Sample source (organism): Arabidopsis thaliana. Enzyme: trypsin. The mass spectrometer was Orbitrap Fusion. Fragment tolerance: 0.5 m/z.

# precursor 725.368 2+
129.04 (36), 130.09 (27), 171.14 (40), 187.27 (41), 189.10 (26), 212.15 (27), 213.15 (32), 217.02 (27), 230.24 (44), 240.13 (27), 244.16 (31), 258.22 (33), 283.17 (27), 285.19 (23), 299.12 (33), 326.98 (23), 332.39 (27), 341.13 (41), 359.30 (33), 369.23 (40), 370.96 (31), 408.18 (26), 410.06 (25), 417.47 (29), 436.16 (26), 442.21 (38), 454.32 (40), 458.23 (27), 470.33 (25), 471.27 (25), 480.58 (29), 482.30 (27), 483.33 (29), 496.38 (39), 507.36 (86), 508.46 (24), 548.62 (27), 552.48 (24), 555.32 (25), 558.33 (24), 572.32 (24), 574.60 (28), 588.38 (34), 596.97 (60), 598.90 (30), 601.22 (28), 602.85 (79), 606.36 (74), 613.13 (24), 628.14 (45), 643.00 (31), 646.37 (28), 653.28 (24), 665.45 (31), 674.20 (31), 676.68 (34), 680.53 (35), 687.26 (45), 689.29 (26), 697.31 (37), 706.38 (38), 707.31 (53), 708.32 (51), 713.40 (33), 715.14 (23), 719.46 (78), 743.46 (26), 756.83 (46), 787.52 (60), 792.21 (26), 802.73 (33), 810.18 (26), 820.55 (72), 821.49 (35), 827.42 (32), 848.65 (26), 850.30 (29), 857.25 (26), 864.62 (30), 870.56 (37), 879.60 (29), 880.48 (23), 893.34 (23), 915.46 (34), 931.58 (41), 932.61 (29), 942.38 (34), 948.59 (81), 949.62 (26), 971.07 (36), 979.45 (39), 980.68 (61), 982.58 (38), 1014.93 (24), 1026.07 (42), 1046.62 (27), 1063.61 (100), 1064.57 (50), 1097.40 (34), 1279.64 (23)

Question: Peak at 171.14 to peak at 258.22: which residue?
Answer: Gap of 87.08 observed, consistent with residue mass 87.03 for serine (S).

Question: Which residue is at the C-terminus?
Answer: Lysine, K.

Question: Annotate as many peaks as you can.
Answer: 1063.61 = y10, 507.36 = y5, 948.59 = y9, 719.46 = y7, 606.36 = y6, 820.55 = y8, 596.97 = y11^2+, 1064.57 = y10 isotope, 230.24 = a3, 171.14 = b2, 369.23 = b4-18, 821.49 = y8 isotope, 258.22 = b3, 713.40 = b7-18, 240.13 = b3-18, 1046.62 = y10-17, 436.16 = y4, 949.62 = y9 isotope, 508.46 = y5 isotope, 1279.64 = y12

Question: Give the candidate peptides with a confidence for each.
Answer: LGSEDQTIVAGTMK
Confidence: 0.99

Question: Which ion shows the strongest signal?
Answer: The peak at m/z 1063.61 belongs to y10, i.e. the last 10 residues (DQTIVAGTMK), charge 1+.

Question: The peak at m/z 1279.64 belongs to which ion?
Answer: Peak at m/z 1279.64, assigned y12: the last 12 residues (SEDQTIVAGTMK), charge 1+.

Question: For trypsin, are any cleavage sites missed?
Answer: No site was missed.